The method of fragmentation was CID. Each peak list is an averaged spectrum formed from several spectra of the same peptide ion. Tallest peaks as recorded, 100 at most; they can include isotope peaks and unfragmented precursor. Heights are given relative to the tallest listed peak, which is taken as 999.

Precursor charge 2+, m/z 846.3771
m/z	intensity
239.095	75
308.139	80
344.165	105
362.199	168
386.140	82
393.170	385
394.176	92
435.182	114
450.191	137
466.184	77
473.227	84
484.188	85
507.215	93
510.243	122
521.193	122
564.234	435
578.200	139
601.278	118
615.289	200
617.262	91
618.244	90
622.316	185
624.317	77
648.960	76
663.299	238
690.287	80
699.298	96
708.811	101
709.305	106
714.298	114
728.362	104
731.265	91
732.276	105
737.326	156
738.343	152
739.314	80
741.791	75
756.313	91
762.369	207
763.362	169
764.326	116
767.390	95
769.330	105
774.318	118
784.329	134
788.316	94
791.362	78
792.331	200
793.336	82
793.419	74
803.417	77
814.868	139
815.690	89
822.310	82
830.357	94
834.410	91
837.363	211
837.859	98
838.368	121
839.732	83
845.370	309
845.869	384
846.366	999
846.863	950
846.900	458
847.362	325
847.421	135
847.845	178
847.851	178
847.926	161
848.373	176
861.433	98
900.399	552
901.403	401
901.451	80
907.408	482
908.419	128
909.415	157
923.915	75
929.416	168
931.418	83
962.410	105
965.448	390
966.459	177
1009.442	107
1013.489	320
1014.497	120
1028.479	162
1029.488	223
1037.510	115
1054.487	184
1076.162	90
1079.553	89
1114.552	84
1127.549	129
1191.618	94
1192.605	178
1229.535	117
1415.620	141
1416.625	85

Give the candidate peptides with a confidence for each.
FEGEDTLYDLM[Oxidation]QSK (99%)

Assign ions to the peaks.
362.199 y3 | 578.200 b5 | 615.289 y10²⁺ | 622.316 y5 | 699.298 y12-H2O²⁺ | 737.326 y6 | 764.326 y13-NH3²⁺ | 774.318 b7-H2O | 792.331 b7 | 793.336 b7+i | 837.363 prec-H2O²⁺ | 837.859 prec-H2O²⁺+i | 838.368 prec-H2O²⁺+2i | 846.366 prec²⁺ | 846.863 prec²⁺+i | 847.362 prec²⁺+2i | 847.851 prec²⁺+3i | 900.399 y7 | 901.403 y7+i | 1013.489 y8 | 1014.497 y8+i | 1114.552 y9 | 1229.535 y10 | 1415.620 y12 | 1416.625 y12+i

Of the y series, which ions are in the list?
y3, y5, y6, y7, y8, y9, y10 and y12.

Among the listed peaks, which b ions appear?
b5 and b7.

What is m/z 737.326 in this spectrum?
The signal at m/z 737.326 corresponds to y6, namely the last 6 residues (DLMQSK), charge 1+.